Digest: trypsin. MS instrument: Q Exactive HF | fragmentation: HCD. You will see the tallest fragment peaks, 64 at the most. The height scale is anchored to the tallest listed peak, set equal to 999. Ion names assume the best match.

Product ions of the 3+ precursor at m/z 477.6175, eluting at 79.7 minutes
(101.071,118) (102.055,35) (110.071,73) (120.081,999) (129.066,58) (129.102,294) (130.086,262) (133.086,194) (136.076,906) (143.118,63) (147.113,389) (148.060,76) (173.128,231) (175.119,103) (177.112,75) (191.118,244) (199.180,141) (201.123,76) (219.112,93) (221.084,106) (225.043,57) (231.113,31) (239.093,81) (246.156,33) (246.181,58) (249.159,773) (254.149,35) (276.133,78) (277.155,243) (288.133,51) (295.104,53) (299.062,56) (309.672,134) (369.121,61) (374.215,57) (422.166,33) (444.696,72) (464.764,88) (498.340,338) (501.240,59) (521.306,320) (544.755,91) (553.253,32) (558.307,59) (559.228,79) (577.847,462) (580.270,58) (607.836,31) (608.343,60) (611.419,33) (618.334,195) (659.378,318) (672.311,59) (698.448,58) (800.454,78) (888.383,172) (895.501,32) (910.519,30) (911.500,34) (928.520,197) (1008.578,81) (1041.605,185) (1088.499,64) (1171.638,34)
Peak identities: 147.113 [y1]; 246.181 [y2]; 928.520 [y8]; 464.764 [y8(2+)]; 1041.605 [y9]; 521.306 [y9(2+)]; 577.847 [y10(2+)]; 659.378 [y11(2+)]; 277.155 [b2]; 129.102 [y1-H2O]; 130.086 [y1-NH3]; 911.500 [y8-NH3]; 249.159 [a2]; 173.128 [internal-TV-CO]; 201.123 [internal-TV]; 101.071 [immonium Q]; 102.055 [immonium E]; 136.076 [immonium Y]
Peptide candidates:
1. IYILQARPETVK (confident)
Chemical formula: C66H111N17O18
Theoretical neutral mass: 1429.8293 Da
Mass error: +1.0 ppm
Explained intensity: 52%